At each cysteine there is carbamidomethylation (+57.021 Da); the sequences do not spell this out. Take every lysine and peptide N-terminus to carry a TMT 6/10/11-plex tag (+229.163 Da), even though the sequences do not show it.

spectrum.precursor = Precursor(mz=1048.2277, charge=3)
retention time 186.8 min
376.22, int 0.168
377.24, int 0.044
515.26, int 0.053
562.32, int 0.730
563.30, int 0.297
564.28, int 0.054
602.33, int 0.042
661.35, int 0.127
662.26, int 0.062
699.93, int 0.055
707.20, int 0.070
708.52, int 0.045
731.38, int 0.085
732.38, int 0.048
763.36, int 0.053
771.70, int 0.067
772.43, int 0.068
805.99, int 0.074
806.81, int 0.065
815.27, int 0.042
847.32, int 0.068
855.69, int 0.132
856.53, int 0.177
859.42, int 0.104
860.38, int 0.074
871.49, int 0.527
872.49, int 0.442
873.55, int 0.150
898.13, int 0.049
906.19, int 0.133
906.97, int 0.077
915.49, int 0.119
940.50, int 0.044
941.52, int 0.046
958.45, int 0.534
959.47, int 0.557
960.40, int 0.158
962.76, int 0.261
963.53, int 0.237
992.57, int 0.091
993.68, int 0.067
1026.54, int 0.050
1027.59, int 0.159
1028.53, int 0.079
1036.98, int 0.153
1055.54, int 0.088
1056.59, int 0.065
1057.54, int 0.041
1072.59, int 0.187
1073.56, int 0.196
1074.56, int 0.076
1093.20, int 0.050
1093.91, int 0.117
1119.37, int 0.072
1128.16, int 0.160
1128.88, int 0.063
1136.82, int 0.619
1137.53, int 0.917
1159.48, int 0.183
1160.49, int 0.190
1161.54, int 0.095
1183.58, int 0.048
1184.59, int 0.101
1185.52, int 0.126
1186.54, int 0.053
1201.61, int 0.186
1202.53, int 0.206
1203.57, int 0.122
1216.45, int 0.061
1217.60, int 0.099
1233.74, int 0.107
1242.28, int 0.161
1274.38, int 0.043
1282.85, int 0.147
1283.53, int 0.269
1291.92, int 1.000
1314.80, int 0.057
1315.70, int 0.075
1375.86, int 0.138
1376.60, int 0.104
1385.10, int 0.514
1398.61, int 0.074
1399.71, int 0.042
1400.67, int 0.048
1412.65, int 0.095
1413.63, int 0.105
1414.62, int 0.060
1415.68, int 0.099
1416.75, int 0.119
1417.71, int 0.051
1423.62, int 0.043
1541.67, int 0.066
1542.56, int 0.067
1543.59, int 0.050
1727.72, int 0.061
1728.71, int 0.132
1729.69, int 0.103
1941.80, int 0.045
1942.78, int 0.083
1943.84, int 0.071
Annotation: y1 +K (376.22) | y2 +W (562.32) | y3 +V (661.35) | y5 +PL (871.49) | y7 +NS (1072.59) | y8 +E (1201.61) | y10 +TL (1415.68) | y10^2 (708.52) | y14^2 (915.49) | y16^2 +GP (992.57) | b3 +ADV (515.26) | b4 +S (602.33) | b5 +E (731.38) | b6 +Q (859.42) | b9 +VSN (1159.48) | b10 +G (1216.45) | b12 +PV (1412.65) | b13 +E (1541.67) | b15 +SV (1727.72) | b17 +TL (1941.80) | b20^2 +ENS (1136.82) | b21^2 +P (1185.52) | y7-NH3 (1055.54) | y8-H2O (1183.58) | y8-NH3 (1184.59) | b14-H2O^2 (805.99) | b7 or y6 (958.45) | y1+i (377.24) | y2+i (563.30) | y3+i (662.26) | b5+i (732.38) | b6+i (860.38) | y7-NH3+i (1056.59) | b13+i (1542.56)
Candidate peptides:
1) ADVSEQVSNGPVESVTLENSPLVWK (almost certain, 99%)
Calculated mass: 3141.6600 Da
Precursor error: +0.4 ppm
Share of listed intensity explained: 36%
Cleavages seen: 17 of 24
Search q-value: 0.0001
Precursor neutral mass: 3141.661 Da
Order taken from the database: A1-V3, V7-N9, S14-V15, T16-L17, N19-S20

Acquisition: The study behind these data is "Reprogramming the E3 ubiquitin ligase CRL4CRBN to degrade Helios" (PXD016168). The sample comes from Homo sapiens. Conditions of this sample: run type: fraction series; strain: Jurkat; material: cells; health: T-cell acute lymphoblastic leukemia cell line; time: 4 hours; tmt channels: vehicle (DMSO) x3, ALV1 1 µM, ALV2 1 µM; fraction: 6. Proteolysis was carried out with trypsin. Acquisition details: instrument Orbitrap Fusion Lumos, fragmentation CID. Fragment m/z values are accurate only to about 0.5.